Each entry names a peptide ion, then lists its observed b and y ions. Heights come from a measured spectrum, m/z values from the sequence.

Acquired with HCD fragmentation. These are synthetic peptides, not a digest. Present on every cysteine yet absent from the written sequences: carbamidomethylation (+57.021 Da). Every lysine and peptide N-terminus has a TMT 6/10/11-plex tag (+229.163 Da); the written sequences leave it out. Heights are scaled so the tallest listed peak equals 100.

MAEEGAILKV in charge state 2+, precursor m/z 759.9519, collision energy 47
361.21:100 <b_1>
432.25:50 <b_2>
475.34:34 <y_2>
561.29:48 <b_3>
588.43:21 <y_3>
690.33:32 <b_4>
701.51:7 <y_4>
747.35:65 <b_5>
772.55:2 <y_5>
818.39:65 <b_6>
829.57:5 <y_6>
931.48:15 <b_7>
1044.56:4 <b_8>
1087.66:1 <y_8>
1158.69:1 <y_9>

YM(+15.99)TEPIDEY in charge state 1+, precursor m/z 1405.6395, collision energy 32
393.23:81 <b_1>
426.15:3 <y_3>
540.27:32 <b_2>
636.29:41 <y_5>
641.32:27 <b_3>
770.36:100 <b_4>
867.41:11 <b_5>
980.50:11 <b_6>
1095.52:35 <b_7>
1224.57:11 <b_8>

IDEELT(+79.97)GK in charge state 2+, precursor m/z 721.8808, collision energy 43
343.25:39 <b_1>
376.28:48 <y_1>
433.30:64 <y_2>
458.28:100 <b_2>
587.32:38 <b_3>
716.37:55 <b_4>
829.45:11 <b_5>

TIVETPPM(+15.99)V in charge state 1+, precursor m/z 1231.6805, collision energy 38
265.12:6 <y_2>
331.22:64 <b_1>
362.17:23 <y_3>
444.30:79 <b_2>
459.23:37 <y_4>
543.37:62 <b_3>
560.27:1 <y_5>
672.41:100 <b_4>
773.46:35 <b_5>
870.51:2 <b_6>

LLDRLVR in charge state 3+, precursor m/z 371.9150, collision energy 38
175.12:94 <y_1>
194.14:2 <y_3^2>
272.19:100 <y_4^2>
274.19:38 <y_2>
329.70:5 <y_5^2>
343.25:56 <b_1>
364.24:53 <b_4^2>
386.25:15 <y_6^2>
387.27:29 <y_3>
420.78:5 <b_5^2>
456.34:17 <b_2>
543.37:1 <y_4>
571.37:18 <b_3>

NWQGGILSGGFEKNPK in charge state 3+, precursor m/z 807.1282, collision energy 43
344.21:100 <b_1>
376.28:34 <y_1>
472.82:9 <y_4^2>
473.33:96 <y_2>
530.29:26 <b_2>
537.34:2 <y_5^2>
587.37:13 <y_3>
639.38:1 <y_7^2>
658.35:18 <b_3>
667.90:2 <y_8^2>
711.41:3 <y_9^2>
715.37:8 <b_4>
767.95:3 <y_10^2>
772.39:26 <b_5>
885.48:14 <b_6>
944.63:2 <y_4>
974.03:1 <b_14^2>
998.56:5 <b_7>
1085.59:3 <b_8>
1199.64:2 <b_10>
1334.78:1 <y_8>

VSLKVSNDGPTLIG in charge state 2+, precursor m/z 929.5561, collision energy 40
189.12:3 <y_2>
329.24:22 <b_1>
416.27:15 <b_2>
500.31:1 <y_5>
529.35:9 <b_3>
593.88:13 <b_7^2>
651.40:100 <b_8^2>
679.91:44 <b_9^2>
728.43:13 <b_10^2>
778.96:17 <b_11^2>
835.50:2 <b_12^2>
886.61:10 <b_4>
985.68:4 <b_5>
1186.76:3 <b_7>
1301.78:5 <b_8>
1358.80:3 <b_9>

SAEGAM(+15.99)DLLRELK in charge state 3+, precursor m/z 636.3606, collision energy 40
317.20:26 <b_1>
376.28:48 <y_1>
387.76:5 <y_4^2>
388.24:21 <b_2>
444.30:6 <y_5^2>
489.36:35 <y_2>
500.84:100 <y_6^2>
517.28:32 <b_3>
558.35:12 <y_7^2>
574.30:31 <b_4>
618.40:40 <y_3>
645.34:41 <b_5>
774.50:2 <y_4>
792.38:1 <b_6>
907.40:11 <b_7>
1000.67:3 <y_6>
1020.49:1 <b_8>
1115.70:2 <y_7>
1531.80:13 <b_12>

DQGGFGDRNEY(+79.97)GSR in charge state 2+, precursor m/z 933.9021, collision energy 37
175.12:49 <y_1>
262.15:8 <y_2>
319.17:11 <y_3>
345.20:100 <b_1>
473.26:23 <b_2>
481.20:13 <y_7^2>
530.28:11 <b_3>
531.76:7 <b_8^2>
562.20:26 <y_4>
567.22:3 <y_9^2>
587.30:15 <b_4>
588.78:4 <b_9^2>
653.30:5 <b_10^2>
691.24:10 <y_5>
697.78:9 <y_12^2>
734.37:16 <b_5>
761.81:15 <y_13^2>
791.39:10 <b_6>
805.29:23 <y_6>
846.85:8 <b_13^2>
906.42:51 <b_7>
961.39:32 <y_7>
1062.52:4 <b_8>
1305.60:8 <b_10>
1522.61:8 <y_13>
1692.69:5 <b_13>

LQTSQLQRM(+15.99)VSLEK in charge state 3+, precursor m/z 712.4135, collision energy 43
343.25:69 <b_1>
376.28:100 <y_1>
471.31:39 <b_2>
505.32:29 <y_2>
572.36:21 <b_3>
592.85:11 <b_8^2>
618.40:20 <y_3>
659.39:21 <b_4>
705.43:36 <y_4>
787.45:45 <b_5>
804.50:12 <y_5>
900.54:22 <b_6>
1028.59:6 <b_7>

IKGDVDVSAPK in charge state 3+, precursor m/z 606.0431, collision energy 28
237.17:10 <y_2^2>
316.20:7 <y_4^2>
343.25:5 <b_1>
350.76:3 <b_2^2>
376.28:11 <y_1>
379.27:1 <b_3^2>
436.78:72 <b_4^2>
473.33:68 <y_2>
486.32:6 <b_5^2>
543.83:100 <b_6^2>
593.37:19 <b_7^2>
631.40:23 <y_4>
636.88:23 <b_8^2>
672.40:12 <b_9^2>
700.51:2 <b_2>
730.47:19 <y_5>
737.44:6 <y_10^2>
845.49:7 <y_6>
872.56:5 <b_4>
944.56:11 <y_7>
971.63:1 <b_5>
1086.66:11 <b_6>
1116.61:3 <y_9>
1185.72:3 <b_7>
1272.76:5 <b_8>
1343.79:5 <b_9>

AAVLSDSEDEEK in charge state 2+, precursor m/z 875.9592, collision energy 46
301.21:72 <b_1>
372.24:100 <b_2>
376.28:19 <y_1>
471.31:43 <b_3>
505.32:8 <y_2>
584.40:10 <b_4>
634.36:8 <y_3>
671.43:3 <b_5>
749.39:3 <y_4>
786.46:7 <b_6>
965.46:2 <y_6>
1117.56:2 <b_9>